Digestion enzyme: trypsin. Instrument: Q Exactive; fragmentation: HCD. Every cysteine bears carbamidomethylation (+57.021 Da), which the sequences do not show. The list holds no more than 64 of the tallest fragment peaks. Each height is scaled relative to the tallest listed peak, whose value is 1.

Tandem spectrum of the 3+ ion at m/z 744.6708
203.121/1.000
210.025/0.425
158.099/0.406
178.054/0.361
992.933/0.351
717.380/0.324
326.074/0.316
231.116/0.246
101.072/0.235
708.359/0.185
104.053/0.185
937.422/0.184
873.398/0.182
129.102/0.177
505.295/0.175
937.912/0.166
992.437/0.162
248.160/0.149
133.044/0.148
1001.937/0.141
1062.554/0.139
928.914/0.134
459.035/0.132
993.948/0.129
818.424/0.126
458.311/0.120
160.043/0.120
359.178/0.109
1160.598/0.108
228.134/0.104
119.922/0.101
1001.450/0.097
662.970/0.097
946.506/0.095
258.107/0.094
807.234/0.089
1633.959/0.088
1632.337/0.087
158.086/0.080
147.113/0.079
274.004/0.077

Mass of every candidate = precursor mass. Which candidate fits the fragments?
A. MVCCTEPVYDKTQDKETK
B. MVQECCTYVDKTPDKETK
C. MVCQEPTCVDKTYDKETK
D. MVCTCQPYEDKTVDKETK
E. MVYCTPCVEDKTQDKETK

B, which is MVQECCTYVDKTPDKETK. b and y ions that find a matching peak: 6 for A, 12 for B, 6 for C, 6 for D and 6 for E.

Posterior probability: 99%
Peak labels: [(101.072, "imm. Q"), (104.053, "imm. M"), (129.102, "y1-H2O"), (133.044, "imm. C(cam)"), (147.113, "y1"), (203.121, "a2"), (228.134, "internal-VQ"), (231.116, "b2"), (248.160, "y2"), (258.107, "internal-QE"), (359.178, "b3"), (505.295, "y4"), (717.380, "y6"), (818.424, "y7"), (928.914, "y15-NH3^2"), (937.422, "y15^2"), (946.506, "y8"), (992.437, "y16-H2O^2"), (992.933, "b16^2"), (1001.450, "y16^2"), (1160.598, "y10")]